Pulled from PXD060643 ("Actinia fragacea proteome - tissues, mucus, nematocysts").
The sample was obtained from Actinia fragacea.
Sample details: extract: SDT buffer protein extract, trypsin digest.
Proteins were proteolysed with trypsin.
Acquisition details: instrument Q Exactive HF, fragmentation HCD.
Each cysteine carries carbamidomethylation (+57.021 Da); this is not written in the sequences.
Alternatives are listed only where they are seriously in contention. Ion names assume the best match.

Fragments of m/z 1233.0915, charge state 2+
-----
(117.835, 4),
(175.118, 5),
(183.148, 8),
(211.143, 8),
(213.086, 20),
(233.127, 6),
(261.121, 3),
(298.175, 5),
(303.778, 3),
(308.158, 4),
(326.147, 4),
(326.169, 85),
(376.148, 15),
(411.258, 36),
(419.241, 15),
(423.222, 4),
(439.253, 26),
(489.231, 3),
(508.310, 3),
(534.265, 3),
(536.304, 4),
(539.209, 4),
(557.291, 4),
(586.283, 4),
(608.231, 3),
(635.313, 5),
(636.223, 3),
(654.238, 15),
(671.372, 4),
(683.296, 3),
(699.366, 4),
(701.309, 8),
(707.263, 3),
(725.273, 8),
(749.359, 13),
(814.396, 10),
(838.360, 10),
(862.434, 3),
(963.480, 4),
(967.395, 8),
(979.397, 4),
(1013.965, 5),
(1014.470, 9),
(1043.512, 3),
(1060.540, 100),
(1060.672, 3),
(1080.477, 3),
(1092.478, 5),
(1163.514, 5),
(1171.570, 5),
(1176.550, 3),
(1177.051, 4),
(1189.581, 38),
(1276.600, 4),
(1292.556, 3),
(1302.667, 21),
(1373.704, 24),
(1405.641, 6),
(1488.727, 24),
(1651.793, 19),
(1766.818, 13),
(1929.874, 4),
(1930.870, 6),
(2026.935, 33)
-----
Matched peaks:
* 175.118 = y1
* 419.241 = y3
* 534.265 = y4
* 635.313 = y5
* 749.359 = y6
* 862.434 = y7
* 963.480 = y8
* 1060.540 = y9
* 1189.581 = y10
* 1302.667 = y11
* 1373.704 = y12
* 1488.727 = y13
* 1651.793 = y14
* 1766.818 = y15
* 1929.874 = y16
* 2026.935 = y17
* 1013.965 = y17++
* 1176.550 = y20++
* 211.143 = b2
* 326.169 = b3
* 439.253 = b4
* 536.304 = b5
* 699.366 = b6
* 814.396 = b7
* 1092.478 = b9
* 1163.514 = b10
* 1276.600 = b11
* 1405.641 = b12
* 1043.512 = y9-NH3
* 1171.570 = y10-H2O
* 586.283 = y10-H2O++
* 308.158 = b3-H2O
* 183.148 = a2
* 298.175 = a3
* 411.258 = a4
* 508.310 = a5
* 671.372 = a6
* 213.086 = internal PD
* 233.127 = internal PY-CO
* 261.121 = internal PY
* 376.148 = internal PYD
* 423.222 = internal PDLP
* 489.231 = internal DLPY
* 539.209 = internal PYDY
* 654.238 = internal PYDYD
* 701.309 = internal PDLPYD
* 725.273 = internal PYDYDA
* 1014.470 = y17++ isotope
* 1177.051 = y20++ isotope
* 1930.870 = y16 isotope
Ranking: {"LPDLPYDYDALEPTINTDIMR": 0.99}
PTMs: none
Molecular formula: C110H169N25O37S
Precursor mass error: -6.0 ppm
Backbone bonds with an ion: 19 of 20
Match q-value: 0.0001
Protein: Superoxide dismutase (LOC116292528, A0A6P8HSS1)
Location: 30-50
Observed mass: 2464.168 Da
Termini: one end was not made by the enzyme
Order not shown by the fragments: I19-M20